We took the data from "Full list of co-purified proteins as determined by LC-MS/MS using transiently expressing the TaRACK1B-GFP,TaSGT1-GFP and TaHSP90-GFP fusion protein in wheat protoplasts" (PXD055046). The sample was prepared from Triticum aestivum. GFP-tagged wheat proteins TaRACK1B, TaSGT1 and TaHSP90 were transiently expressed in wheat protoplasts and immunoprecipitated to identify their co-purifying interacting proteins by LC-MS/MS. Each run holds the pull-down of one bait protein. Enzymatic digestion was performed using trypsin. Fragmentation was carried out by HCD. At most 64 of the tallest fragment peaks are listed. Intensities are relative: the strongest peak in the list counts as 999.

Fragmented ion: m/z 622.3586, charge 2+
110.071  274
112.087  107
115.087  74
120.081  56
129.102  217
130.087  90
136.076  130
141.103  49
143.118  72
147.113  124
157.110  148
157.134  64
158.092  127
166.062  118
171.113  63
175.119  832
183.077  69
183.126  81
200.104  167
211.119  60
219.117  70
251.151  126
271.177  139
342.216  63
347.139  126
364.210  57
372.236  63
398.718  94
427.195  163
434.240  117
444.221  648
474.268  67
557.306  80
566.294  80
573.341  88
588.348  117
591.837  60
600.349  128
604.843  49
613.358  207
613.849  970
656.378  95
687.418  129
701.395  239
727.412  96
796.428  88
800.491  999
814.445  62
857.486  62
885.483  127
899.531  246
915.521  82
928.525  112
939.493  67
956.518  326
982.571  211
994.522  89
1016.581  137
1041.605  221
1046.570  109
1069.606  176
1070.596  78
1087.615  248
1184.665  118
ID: RATDLVASAAIR 99%
Modified residues: none
Formula: C52H94N18O17
Calculated mass: 1242.7044 Da
Precursor mass error: -1.4 ppm
Cleavages seen: 11 of 11
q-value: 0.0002
Precursor neutral mass: 1242.703 Da
Residues whose order the peaks leave open: none
Explained peaks: y1 175.119, y6 588.348, y7 687.418, y9 915.521, y10 1016.581, y11 1087.615, b4 444.221, b5 557.306, b6 656.378, b7 727.412, b7²⁺ 364.210, b8 814.445, b9 885.483, b10 956.518, b11 1069.606, y1-H2O 157.110, y1-NH3 158.092, y2-NH3 271.177, y3-NH3 342.216, y11-NH3 1070.596, b2-NH3 211.119, b4-NH3 427.195, b8-H2O 796.428, b8-H2O²⁺ 398.718, b9-H2O²⁺ 434.240, b10-NH3 939.493, a9 857.486, a10 928.525, a11 1041.605, p-H2O²⁺ 613.358, p-NH3²⁺ 613.849, internal VA-CO 143.118, internal VA 171.113, immonium R-NH3 112.087
Looks chimeric with: AQM(ox)VVQVEAVR, 2+, precursor 623.33. Ions: b2 200.104, b3 347.139, y4 474.268, y5 573.341, y6 701.395, y8 899.531, y9 1046.570